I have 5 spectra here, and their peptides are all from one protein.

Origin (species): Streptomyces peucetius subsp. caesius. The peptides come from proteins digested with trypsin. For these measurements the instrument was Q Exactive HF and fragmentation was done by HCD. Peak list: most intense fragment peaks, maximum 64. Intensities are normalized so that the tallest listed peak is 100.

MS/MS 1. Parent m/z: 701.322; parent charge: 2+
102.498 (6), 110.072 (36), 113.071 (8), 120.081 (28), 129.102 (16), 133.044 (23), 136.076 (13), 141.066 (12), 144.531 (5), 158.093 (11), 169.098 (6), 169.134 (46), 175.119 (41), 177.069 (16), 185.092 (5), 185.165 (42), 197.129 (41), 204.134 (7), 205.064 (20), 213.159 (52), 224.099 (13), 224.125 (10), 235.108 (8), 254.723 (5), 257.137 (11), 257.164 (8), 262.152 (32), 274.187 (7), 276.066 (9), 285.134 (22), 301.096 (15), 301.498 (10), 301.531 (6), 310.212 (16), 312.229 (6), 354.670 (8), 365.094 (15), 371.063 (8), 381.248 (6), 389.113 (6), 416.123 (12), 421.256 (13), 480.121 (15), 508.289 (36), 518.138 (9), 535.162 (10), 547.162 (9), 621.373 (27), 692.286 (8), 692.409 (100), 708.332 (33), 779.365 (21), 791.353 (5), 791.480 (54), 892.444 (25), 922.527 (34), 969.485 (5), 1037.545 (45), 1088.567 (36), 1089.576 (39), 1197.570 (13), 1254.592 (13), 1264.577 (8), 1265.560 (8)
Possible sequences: {"M(+15.99)GC(+57.02)DMVALSFVR": "almost certain, 99%"}
Fragment assignments: 175.119 = y1 | 274.187 = y2 | 421.256 = y3 | 508.289 = y4 | 621.373 = y5 | 692.409 = y6 | 791.480 = y7 | 922.527 = y8 | 1037.545 = y9 | 1197.570 = y10 | 1254.592 = y11 | 205.064 = b2 | 365.094 = b3 | 480.121 = b4 | 158.093 = y1-NH3 | 257.164 = y2-NH3 | 141.066 = b2-CH4SO | 301.096 = b3-CH4SO | 416.123 = b4-CH4SO | 547.162 = b5-CH4SO | 177.069 = a2 | 235.108 = int(SF) | 276.066 = int(C(+57.02)D) | 120.081 = Imm-F | 133.044 = Imm-C(cam)
Likely also present: VLVPVIAPYADSR/2 at m/z 700.40, with 213.159 = b2 | 262.152 = y2 | 312.229 = b3 | 708.332 = y6 | 779.365 = y7 | 1088.567 = y10

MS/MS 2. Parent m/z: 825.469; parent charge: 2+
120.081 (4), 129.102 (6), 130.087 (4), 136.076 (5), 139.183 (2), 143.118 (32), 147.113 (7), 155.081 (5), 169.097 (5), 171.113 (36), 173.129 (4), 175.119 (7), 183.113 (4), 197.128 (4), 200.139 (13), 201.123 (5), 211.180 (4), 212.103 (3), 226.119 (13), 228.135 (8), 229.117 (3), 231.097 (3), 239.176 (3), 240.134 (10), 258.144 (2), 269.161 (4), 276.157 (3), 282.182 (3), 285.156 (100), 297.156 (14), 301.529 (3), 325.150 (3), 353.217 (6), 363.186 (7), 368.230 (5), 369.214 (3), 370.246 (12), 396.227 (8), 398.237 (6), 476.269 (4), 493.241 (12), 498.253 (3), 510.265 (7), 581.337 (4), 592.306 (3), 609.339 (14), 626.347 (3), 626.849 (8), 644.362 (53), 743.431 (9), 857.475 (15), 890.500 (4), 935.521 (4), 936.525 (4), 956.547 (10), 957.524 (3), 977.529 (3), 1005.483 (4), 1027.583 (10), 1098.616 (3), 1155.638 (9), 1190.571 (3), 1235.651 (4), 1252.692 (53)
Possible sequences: {"GINLPGAAVNVPALSEK": "almost certain, 99%"}
Fragment assignments: 147.113 = y1 | 276.157 = y2 | 363.186 = y3 | 476.269 = y4 | 644.362 = y6 | 743.431 = y7 | 857.475 = y8 | 956.547 = y9 | 1027.583 = y10 | 1098.616 = y11 | 1155.638 = y12 | 1252.692 = y13 | 626.849 = y13++ | 171.113 = b2 | 285.156 = b3 | 398.237 = b4 | 129.102 = y1-H2O | 130.087 = y1-NH3 | 258.144 = y2-H2O | 626.347 = y6-H2O | 143.118 = a2 | 370.246 = a4 | 155.081 = int(PG) | 169.097 = int(PA) | 173.129 = int(LS-CO) | 183.113 = int(LS-H2O) | 197.128 = int(VP) | 200.139 = int(IN-CO) | 201.123 = int(LS) | 226.119 = int(PGA) | 228.135 = int(IN) | 282.182 = int(PAL) | 297.156 = int(PGAA) | 369.214 = int(PALS) | 396.227 = int(PGAAV) | 498.253 = int(PALSE) | 510.265 = int(PGAAVN)

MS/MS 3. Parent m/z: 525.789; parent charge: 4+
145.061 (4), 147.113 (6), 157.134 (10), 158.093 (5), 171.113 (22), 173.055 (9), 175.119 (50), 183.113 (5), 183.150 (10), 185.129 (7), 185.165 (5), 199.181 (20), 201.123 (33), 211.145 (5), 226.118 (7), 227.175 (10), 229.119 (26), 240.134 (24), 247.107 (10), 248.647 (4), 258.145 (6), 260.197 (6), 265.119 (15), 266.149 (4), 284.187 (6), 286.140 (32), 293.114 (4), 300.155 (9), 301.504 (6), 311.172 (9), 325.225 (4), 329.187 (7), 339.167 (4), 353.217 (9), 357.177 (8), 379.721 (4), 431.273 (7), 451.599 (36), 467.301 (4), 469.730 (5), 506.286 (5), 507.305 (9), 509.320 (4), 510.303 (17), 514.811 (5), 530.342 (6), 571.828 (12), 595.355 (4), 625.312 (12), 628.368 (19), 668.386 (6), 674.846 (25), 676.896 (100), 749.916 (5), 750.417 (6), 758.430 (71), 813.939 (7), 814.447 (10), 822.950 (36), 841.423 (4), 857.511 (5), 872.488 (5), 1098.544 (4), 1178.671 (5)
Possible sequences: {"GDLAVEYPLERVPMVQKR": "almost certain, 99%"}
Fragment assignments: 175.119 = y1 | 431.273 = y3 | 530.342 = y4 | 758.430 = y6 | 379.721 = y6++ | 857.511 = y7 | 507.305 = y8++ | 571.828 = y9++ | 628.368 = y10++ | 676.896 = y11++ | 451.599 = y11+++ | 822.950 = y13++ | 872.488 = y14++ | 173.055 = b2 | 286.140 = b3 | 357.177 = b4 | 158.093 = y1-NH3 | 668.386 = y11-NH3++ | 749.916 = y12-NH3++ | 813.939 = y13-H2O++ | 339.167 = b4-H2O | 145.061 = a2 | 258.145 = a3 | 157.134 = int(LA-CO) | 171.113 = int(AV) | 183.150 = int(PL-CO) | 185.129 = int(LA) | 201.123 = int(DL-CO) | 211.145 = int(PL) | 229.119 = int(DL) | 265.119 = int(EY-CO) | 293.114 = int(EY) | 300.155 = int(DLA) | 595.355 = int(PLERV) | 750.417 = y12-NH3++ isotope | 814.447 = y13-H2O++ isotope

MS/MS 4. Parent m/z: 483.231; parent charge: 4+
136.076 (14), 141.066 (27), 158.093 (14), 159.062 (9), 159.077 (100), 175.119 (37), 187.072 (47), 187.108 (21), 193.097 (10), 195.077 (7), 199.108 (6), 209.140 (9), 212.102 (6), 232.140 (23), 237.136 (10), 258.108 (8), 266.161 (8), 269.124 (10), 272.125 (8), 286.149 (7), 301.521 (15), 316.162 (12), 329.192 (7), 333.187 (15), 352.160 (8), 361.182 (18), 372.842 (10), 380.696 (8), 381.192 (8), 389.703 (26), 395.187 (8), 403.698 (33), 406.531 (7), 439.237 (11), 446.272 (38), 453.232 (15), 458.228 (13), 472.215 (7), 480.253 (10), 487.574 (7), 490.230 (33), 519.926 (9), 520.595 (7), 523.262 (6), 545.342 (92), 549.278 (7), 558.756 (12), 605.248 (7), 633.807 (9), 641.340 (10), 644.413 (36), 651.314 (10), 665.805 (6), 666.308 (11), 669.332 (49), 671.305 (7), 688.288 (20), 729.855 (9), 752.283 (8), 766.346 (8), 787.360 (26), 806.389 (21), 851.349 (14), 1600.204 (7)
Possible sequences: {"DAADVKDVHKVM(+15.99)DEEGR": "almost certain, 99%"}
Fragment assignments: 175.119 = y1 | 232.140 = y2 | 361.182 = y3 | 490.230 = y4 | 605.248 = y5 | 752.283 = y6 | 851.349 = y7 | 558.756 = y9++ | 372.842 = y9+++ | 665.805 = y11++ | 729.855 = y12++ | 519.926 = y13+++ | 187.072 = b2 | 258.108 = b3 | 158.093 = y1-NH3 | 472.215 = y4-H2O | 688.288 = y6-CH4SO | 787.360 = y7-CH4SO | 633.807 = y11-CH4SO++ | 159.077 = a2 | 352.160 = int(DVH) | 480.253 = int(KDVH)
Likely also present: ERPGTQHVVITGR/3 at m/z 483.94, with 286.149 = b2 | 333.187 = y3 | 446.272 = y4 | 545.342 = y5 | 669.332 = b6 | 806.389 = b7

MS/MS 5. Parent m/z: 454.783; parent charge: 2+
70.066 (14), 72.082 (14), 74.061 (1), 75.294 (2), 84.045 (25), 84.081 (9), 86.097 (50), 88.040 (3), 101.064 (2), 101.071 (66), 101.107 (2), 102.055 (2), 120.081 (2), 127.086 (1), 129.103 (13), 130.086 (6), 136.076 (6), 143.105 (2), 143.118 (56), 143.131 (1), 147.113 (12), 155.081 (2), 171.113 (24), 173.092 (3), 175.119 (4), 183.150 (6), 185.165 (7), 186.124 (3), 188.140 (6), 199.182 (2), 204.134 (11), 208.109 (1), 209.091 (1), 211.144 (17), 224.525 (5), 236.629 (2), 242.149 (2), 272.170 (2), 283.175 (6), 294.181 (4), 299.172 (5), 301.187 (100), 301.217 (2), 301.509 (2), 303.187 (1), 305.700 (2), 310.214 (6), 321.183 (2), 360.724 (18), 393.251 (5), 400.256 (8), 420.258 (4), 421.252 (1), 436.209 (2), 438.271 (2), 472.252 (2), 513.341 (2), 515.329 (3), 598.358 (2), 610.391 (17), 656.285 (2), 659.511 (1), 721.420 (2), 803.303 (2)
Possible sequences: {"GLQPLVPGK": "almost certain, 99%"}
Fragment assignments: 147.113 = y1 | 204.134 = y2 | 301.187 = y3 | 400.256 = y4 | 513.341 = y5 | 610.391 = y6 | 305.700 = y6++ | 171.113 = b2 | 299.172 = b3 | 129.103 = y1-H2O | 130.086 = y1-NH3 | 186.124 = y2-H2O | 283.175 = y3-H2O | 721.420 = y7-NH3 | 143.118 = a2 | 127.086 = int(PG-CO) | 155.081 = int(PG) | 183.150 = int(PL-CO) | 211.144 = int(PL) | 242.149 = int(LQ) | 310.214 = int(PLV) | 438.271 = int(QPLV) | 70.066 = Imm-P | 72.082 = Imm-V | 84.045 = Imm-Q-NH3 | 84.081 = Imm-K-NH3 | 86.097 = Imm-L/I | 101.071 = Imm-Q | 101.107 = Imm-K

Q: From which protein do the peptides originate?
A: Pyruvate kinase (pyk, A0ABY6IF33).

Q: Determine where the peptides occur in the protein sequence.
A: GINLPGAAVNVPALSEK (155-171), MGCDMVALSFVR (182-193), DAADVKDVHKVMDEEGR (194-210), GDLAVEYPLERVPMVQKR (242-259), GLQPLVPGK (340-348).

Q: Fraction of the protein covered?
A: Of 476 residues, they cover 73 (15%).